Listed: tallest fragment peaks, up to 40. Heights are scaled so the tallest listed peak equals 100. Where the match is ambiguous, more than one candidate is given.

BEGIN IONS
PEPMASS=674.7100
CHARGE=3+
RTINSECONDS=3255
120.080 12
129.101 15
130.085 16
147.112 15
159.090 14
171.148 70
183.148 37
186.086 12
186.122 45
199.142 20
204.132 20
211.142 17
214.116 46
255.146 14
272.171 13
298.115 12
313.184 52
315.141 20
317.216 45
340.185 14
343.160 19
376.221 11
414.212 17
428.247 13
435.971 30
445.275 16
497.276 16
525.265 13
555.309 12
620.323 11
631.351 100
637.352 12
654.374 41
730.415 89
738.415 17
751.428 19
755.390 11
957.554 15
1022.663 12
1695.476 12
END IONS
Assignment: VVNVELPIEANLVWQLGK as its M+1 isotope
Confidence: likely, 80%
Alternatives: VVNVELPIEAN[Deamidated]LVWQLGK, long shot, 10%
From protein: Heat shock protein 105 kDa (HSPH1, Q92598)
Residues: 591-608
Neutral mass: 2021.108 Da (M+1 peak)
Ion assignments (best match): 129.10 y1-H2O, 130.09 y1-NH3, 147.11 y1, 159.09 W immonium, 171.15 a2, 183.15 internal-LP-CO, 186.09 internal-AN, 186.12 y2-H2O, 199.14 b2, 204.13 y2, 211.14 internal-LP, 214.12 internal-VN, 313.18 b3, 315.14 internal-WQ, 317.22 y3, 340.19 internal-ELP, 343.16 internal-NVE, 414.21 internal-VWQ, 428.25 y4-NH3, 445.28 y4, 525.27 internal-PIEAN, 631.35 y5, 637.35 b6-NH3, 654.37 b6, 730.42 y6, 751.43 b7

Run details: Sample: Homo sapiens. The enzyme used for digestion was trypsin. Ions fragmented via HCD.